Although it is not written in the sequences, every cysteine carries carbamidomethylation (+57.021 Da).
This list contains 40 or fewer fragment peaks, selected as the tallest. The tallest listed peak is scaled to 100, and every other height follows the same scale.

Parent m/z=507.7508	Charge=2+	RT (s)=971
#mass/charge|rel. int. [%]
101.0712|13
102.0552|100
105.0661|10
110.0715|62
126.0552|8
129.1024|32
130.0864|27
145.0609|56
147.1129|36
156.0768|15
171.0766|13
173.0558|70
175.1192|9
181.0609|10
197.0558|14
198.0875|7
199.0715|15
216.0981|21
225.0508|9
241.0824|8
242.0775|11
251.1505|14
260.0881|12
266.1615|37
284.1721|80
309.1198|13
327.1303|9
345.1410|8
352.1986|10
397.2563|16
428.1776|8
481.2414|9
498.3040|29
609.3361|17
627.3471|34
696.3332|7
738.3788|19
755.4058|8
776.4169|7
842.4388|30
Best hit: (carb)-ESQETLHK (99%)
Mods: carbamylation on the N-terminus
Precursor mass error: +9.1 ppm
Backbone bonds with an ion: 7 of 7
Organism: Homo sapiens
Observed mass: 1013.487 Da
Ion assignments: immonium Q = 101.0712; immonium E = 102.0552; immonium H = 110.0715; y1-H2O = 129.1024; y1-NH3 = 130.0864; a1 = 145.0609; y1 = 147.1129; b1 = 173.0558; SQ-H2O internal = 198.0875; SQ internal = 216.0981; b2-H2O = 242.0775; LH internal = 251.1505; b2 = 260.0881; y2-H2O = 266.1615; y2 = 284.1721; SQE-H2O internal = 327.1303; SQE internal = 345.1410; TLH internal = 352.1986; y3 = 397.2563; ETLH internal = 481.2414; y4 = 498.3040; y5-H2O = 609.3361; y5 = 627.3471; y6-NH3 = 738.3788; y6 = 755.4058; y7 = 842.4388

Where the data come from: The biological material was derived from Homo sapiens. Sample conditions: clinical group: histologically normal; time: adult; material: CD4+ T cells; extract: basic reversed-phase peptide fractionation; method: basic reversed-phase fractionation, LTQ Orbitrap Velos; fraction: 13. Enzyme: trypsin. The data were collected using HCD fragmentation.